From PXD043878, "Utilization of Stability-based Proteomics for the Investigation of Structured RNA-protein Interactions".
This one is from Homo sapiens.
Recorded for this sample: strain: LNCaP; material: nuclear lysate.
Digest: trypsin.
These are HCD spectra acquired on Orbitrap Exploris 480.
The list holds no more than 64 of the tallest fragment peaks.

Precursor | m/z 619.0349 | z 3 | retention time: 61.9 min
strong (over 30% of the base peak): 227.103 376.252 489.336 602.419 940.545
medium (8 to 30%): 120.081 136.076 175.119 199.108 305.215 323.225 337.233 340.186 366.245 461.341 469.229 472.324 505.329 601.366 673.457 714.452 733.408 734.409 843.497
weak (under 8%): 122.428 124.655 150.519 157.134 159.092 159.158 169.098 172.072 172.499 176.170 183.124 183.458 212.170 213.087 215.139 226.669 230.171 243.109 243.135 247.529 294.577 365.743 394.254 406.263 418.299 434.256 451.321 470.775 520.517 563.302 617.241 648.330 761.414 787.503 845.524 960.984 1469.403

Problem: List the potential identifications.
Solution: [+304.2071]-ALIAGGGAPEIELALR
Estimated confidence: 99%

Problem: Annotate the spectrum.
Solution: 489.34 [b2]; 602.42 [b3]; 940.55 [y8]; 376.25 [b1]; 227.10 [internal-PE]; 175.12 [y1]; 714.45 [y6]; 305.22 [tag ion]; 199.11 [internal-PE-CO]; 843.50 [y7]; 673.46 [b4]; 472.32 [y4]; 601.37 [y5]; 340.19 [internal-PEI]; 469.23 [internal-PEIE]; 461.34 [a2]; 215.14 [internal-EI-CO]; 470.78 [y8++]; 172.07 [internal-GGG]; 243.14 [internal-EI]; 787.50 [b6]; 243.11 [internal-AGGG]; 169.10 [internal-AP]

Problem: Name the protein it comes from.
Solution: T-complex protein 1 subunit delta (CCT4, P50991), residues 420 to 435.